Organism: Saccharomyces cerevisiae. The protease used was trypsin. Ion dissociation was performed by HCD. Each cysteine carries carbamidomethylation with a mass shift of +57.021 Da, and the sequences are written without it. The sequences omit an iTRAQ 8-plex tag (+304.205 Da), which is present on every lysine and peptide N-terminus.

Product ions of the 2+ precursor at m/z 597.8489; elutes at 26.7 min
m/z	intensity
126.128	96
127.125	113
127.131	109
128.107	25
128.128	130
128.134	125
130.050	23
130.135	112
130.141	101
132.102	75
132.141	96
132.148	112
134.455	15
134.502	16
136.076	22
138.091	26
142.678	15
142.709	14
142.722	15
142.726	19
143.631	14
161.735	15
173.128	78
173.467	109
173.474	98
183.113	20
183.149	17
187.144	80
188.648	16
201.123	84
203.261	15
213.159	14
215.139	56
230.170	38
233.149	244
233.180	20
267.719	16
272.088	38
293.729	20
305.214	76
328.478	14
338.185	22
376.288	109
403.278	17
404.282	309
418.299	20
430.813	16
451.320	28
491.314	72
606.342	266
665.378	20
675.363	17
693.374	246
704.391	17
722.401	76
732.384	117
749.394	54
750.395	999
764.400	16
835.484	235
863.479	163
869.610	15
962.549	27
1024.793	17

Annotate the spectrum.
132.102 y1
233.149 y2
404.282 b1
491.314 b2
606.342 b3
693.374 b4
750.395 b5
863.479 b6
962.549 b7
215.139 y2-H2O
675.363 b4-H2O
732.384 b5-H2O
376.288 a1
665.378 a4
722.401 a5
835.484 a6
173.128 internal VT-CO
183.113 internal VT-H2O
201.123 internal VT
213.159 internal IV
305.214 cleaved tag

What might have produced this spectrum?
VSDSGIVTL (prob. 99%)

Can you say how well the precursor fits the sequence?
The m/z should be 597.8478 in theory, so the error is +1.9 ppm.

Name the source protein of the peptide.
Non-selective voltage-gated ion channel 1 (POR1, P04840), residues 237 to 245.

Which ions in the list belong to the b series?
b1, b2, b3, b4, b5, b6 and b7.

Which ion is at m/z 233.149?
Ion: y2. m/z: 233.149. Corresponds to the last 2 residues (TL), charge 1+.